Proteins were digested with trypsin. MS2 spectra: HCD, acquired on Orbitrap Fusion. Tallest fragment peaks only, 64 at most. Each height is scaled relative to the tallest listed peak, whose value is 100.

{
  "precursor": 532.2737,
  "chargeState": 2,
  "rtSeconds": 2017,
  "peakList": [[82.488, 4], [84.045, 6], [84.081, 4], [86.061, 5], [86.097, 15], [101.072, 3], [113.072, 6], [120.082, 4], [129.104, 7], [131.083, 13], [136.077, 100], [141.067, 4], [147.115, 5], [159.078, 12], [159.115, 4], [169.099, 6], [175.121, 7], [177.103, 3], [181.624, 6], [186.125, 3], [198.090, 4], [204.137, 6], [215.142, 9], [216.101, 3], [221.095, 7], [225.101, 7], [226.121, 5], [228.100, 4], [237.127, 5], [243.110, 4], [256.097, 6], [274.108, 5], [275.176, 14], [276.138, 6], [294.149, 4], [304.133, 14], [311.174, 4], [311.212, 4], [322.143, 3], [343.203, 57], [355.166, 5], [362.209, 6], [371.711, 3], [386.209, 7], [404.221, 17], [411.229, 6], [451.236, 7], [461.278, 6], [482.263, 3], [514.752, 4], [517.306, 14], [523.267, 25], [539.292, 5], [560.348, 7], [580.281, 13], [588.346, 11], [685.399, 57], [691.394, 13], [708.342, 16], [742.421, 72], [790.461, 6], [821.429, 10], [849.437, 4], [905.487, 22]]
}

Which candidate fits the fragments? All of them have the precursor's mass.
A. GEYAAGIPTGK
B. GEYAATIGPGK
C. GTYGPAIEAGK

C, that is, GTYGPAIEAGK. b and y ions matched in the spectrum: 2 for A, 2 for B and 13 for C.

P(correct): 99%
Assignments: 147.115 is y1 +K | 204.137 is y2 +G | 275.176 is y3 +A | 404.221 is y4 +E | 517.306 is y5 +I | 588.346 is y6 +A | 685.399 is y7 +P | 343.203 is y7^2 | 742.421 is y8 +G | 371.711 is y8^2 | 905.487 is y9 +Y | 159.078 is b2 +GT | 322.143 is b3 +Y | 129.104 is y1-H2O | 186.125 is y2-H2O | 386.209 is y4-H2O | 141.067 is b2-H2O | 304.133 is b3-H2O | 131.083 is a2 | 294.149 is a3 | 169.099 is int. PA | 221.095 is int. YG | 226.121 is int. GPA | 411.229 is int. PAIE | 539.292 is int. PAIEAG | 84.045 is immonium E-H2O | 84.081 is immonium K-NH3 | 86.097 is immonium L/I | 136.077 is immonium Y